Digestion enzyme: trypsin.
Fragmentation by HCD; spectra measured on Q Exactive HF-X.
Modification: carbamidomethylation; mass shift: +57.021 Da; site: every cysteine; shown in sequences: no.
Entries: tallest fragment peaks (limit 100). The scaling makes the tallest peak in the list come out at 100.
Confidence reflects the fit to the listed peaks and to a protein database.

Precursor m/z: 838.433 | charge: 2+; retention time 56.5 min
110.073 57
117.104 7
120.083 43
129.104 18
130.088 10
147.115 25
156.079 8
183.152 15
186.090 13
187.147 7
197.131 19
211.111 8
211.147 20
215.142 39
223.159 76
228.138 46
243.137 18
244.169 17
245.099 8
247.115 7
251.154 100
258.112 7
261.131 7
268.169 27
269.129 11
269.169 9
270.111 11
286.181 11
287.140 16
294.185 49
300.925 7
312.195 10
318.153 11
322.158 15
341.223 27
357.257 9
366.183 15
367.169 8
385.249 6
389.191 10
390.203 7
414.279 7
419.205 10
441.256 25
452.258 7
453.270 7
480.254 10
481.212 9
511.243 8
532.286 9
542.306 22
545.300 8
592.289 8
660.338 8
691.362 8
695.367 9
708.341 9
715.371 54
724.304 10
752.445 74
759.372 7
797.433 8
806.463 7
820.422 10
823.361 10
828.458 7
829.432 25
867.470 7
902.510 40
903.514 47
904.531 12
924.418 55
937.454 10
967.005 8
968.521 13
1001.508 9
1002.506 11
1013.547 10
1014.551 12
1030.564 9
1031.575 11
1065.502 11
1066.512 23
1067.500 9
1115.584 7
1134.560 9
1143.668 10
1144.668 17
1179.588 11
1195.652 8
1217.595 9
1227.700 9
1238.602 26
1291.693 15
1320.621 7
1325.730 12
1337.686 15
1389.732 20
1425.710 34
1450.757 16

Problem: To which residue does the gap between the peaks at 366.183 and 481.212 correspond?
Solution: That is a gap of 115.029, so it matches aspartate (D) (residue mass 115.027).

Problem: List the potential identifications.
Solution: HLN(+0.98)DNITDPITFFK
Reliability: 0.99
Alternatives: none

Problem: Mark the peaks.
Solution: 147.115 y(1) | 294.185 y(2) | 441.256 y(3) | 542.306 y(4) | 752.445 y(6) | 867.470 y(7) | 968.521 y(8) | 1195.652 y(10) | 1425.710 y(12) | 251.154 b(2) | 366.183 b(3) | 481.212 b(4) | 708.341 b(6) | 924.418 b(8) | 511.243 b(9)²⁺ | 1134.560 b(10) | 129.104 y(1)-H2O | 130.088 y(1)-NH3 | 1217.595 b(11)-H2O | 223.159 a(2) | 829.432 precursor-H2O²⁺ | 312.195 internal-PIT | 110.073 imm(H) | 120.083 imm(F)

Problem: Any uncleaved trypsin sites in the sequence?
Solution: No, none.

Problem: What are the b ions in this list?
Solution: b2, b3, b4, b6, b8, b9 and b10.